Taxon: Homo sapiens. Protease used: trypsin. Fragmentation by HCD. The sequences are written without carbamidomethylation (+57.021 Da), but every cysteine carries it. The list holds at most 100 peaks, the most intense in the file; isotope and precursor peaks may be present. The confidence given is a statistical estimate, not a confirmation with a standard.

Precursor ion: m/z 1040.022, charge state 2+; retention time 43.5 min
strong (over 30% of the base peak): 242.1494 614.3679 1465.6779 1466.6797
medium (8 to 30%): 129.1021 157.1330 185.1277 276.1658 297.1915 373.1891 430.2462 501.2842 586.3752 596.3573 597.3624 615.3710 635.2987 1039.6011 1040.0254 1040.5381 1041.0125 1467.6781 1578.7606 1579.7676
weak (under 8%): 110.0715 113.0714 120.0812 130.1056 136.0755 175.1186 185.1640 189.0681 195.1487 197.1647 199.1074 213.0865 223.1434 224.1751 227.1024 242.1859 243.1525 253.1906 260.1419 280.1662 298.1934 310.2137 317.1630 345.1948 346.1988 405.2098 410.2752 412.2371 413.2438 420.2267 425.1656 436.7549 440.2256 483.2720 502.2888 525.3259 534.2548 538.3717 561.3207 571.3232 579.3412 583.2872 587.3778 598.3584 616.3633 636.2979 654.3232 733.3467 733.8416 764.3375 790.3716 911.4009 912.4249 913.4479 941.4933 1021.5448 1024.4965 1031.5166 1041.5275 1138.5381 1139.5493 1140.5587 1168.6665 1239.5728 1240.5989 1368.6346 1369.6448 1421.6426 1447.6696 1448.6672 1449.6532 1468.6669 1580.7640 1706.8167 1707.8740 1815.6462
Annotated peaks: 120.0812 = imm F, 157.1330 = a2, 175.1186 = y1, 185.1277 = b2, 189.0681 = GM internal, 199.1074 = PE-CO internal, 227.1024 = PE internal, 242.1494 = b3, 242.1859 = KL internal, 243.1525 = b3 M+1, 260.1419 = MK internal, 276.1658 = y2, 317.1630 = GMK internal, 345.1948 = a4, 346.1988 = a4 M+1, 373.1891 = b4, 405.2098 = y3, 430.2462 = LGMK internal, 483.2720 = b5-H2O, 501.2842 = b5, 502.2888 = b5 M+1, 534.2548 = y4, 586.3752 = a6, 587.3778 = a6 M+1, 596.3573 = b6-H2O, 597.3624 = b6-H2O M+1, 614.3679 = b6, 615.3710 = b6 M+1, 635.2987 = y5, 636.2979 = y5 M+1, 733.3467 = y12++, 733.8416 = y12++ M+1, 764.3375 = y6, 911.4009 = y7, 1024.4965 = y8, 1031.5166 = parent-NH3++, 1040.0254 = parent++, 1138.5381 = y9, 1139.5493 = y9 M+1, 1140.5587 = y9 M+2, 1239.5728 = y10, 1368.6346 = y11, 1369.6448 = y11 M+1, 1447.6696 = y12-H2O, 1448.6672 = y12-H2O M+1, 1465.6779 = y12, 1466.6797 = y12 M+1, 1467.6781 = y12 M+2, 1578.7606 = y13, 1579.7676 = y13 M+1, 1580.7640 = y13 M+2
Rank 1: ALGMKLPETNLFETEETR (prob. 0.99)
Monoisotopic mass: 2078.0354 Da; Protein match: Lysine--tRNA ligase (KARS1, Q15046); Protein's organism: Homo sapiens; Precursor neutral mass: 2078.029 Da; Residues the ladder does not order: A1-L2